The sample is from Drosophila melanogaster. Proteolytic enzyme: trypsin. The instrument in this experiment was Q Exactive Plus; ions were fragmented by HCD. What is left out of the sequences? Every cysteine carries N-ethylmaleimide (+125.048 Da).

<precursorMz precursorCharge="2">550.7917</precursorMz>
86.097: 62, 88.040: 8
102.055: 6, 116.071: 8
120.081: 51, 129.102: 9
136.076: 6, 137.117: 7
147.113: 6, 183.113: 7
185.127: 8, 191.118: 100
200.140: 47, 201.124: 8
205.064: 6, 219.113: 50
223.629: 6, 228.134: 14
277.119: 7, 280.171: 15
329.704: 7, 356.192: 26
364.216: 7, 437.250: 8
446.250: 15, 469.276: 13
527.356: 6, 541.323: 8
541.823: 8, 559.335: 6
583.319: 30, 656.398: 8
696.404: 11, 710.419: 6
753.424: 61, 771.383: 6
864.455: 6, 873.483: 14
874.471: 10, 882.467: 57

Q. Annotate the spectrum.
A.
86.10  imm L/I
102.06  imm E
120.08  imm F
185.13  y1
191.12  a2
200.14  int LN-CO
219.11  b2
228.13  int LN
277.12  int FE
356.19  y3
469.28  y4
583.32  y5
696.40  y6
753.42  y7
864.46  y8-H2O
882.47  y8

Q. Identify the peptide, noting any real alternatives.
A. AFEGLNLGNR[+10.0083] 99%

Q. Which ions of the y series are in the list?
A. y1, y3, y4, y5, y6, y7 and y8.

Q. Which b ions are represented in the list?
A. b2.

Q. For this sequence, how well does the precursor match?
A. The expected m/z is 550.7898, making the error +3.5 ppm.